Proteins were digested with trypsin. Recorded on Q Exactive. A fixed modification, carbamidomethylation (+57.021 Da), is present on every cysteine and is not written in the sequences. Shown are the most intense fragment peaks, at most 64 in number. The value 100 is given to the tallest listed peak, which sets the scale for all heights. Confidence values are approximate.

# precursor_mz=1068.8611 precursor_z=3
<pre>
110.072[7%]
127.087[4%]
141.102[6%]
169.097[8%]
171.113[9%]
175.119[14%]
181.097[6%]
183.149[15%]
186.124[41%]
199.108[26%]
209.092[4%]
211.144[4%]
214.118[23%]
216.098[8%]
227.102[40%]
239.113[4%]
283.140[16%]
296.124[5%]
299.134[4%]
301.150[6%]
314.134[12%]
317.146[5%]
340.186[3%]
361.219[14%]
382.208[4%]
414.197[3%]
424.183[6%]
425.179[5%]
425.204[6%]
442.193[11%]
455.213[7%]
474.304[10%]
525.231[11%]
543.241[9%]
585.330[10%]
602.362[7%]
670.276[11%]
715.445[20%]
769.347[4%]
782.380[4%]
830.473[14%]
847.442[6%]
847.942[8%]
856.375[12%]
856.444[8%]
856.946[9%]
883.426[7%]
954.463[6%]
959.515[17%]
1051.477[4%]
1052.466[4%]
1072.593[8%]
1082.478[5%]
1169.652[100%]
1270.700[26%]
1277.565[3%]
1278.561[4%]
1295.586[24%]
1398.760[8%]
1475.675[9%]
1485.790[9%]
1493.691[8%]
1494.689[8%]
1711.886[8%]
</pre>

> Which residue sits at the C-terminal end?
R = arginine.

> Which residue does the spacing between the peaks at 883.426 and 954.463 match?
A residue mass of 71.037, that of alanine (A), matches the observed gap of 71.037.

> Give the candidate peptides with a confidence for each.
NVSVGSTHTADPEPTPESQTPIEDLQLSVR
Match confidence: confident

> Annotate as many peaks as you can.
[(175.119, "y1 +R"), (361.219, "y3 +SV"), (474.304, "y4 +L"), (602.362, "y5 +Q"), (715.445, "y6 +L"), (830.473, "y7 +D"), (959.515, "y8 +E"), (1072.593, "y9 +I"), (1169.652, "y10 +P"), (585.330, "y10 2+"), (1270.700, "y11 +T"), (1398.760, "y12 +Q"), (1485.790, "y13 +S"), (1711.886, "y15 +PE"), (856.444, "y15 2+"), (214.118, "b2 +NV"), (301.150, "b3 +S"), (782.380, "b8"), (883.426, "b9 +T"), (954.463, "b10 +A"), (1295.586, "b13 +DPE"), (1493.691, "b15 +PT"), (847.442, "y15-H2O 2+"), (283.140, "b3-H2O"), (382.208, "b4-H2O"), (1051.477, "b11-H2O"), (1052.466, "b11-NH3"), (1277.565, "b13-H2O"), (1278.561, "b13-NH3"), (1475.675, "b15-H2O"), (186.124, "a2"), (171.113, "int(PT-CO)"), (181.097, "int(PT-H2O)"), (183.149, "int(PI-CO)"), (199.108, "int(PT)"), (209.092, "int(PE-H2O)"), (211.144, "int(PI)"), (216.098, "int(SQ)"), (227.102, "int(PE)"), (239.113, "int(TH)"), (296.124, "int(PES-H2O)"), (299.134, "int(SQT-H2O)"), (314.134, "int(PES)"), (317.146, "int(SQT)"), (340.186, "int(PIE)"), (414.197, "int(SQTP)"), (425.179, "int(HTAD)"), (425.204, "int(PEPT)"), (442.193, "int(PESQ)"), (455.213, "int(PIED)"), (543.241, "int(PESQT)"), (110.072, "H immonium"), (847.942, "y15-H2O 2+ isotope"), (856.946, "y15 2+ isotope"), (1494.689, "b15 isotope")]

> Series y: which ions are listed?
y1, y3, y4, y5, y6, y7, y8, y9, y10, y11, y12, y13 and y15.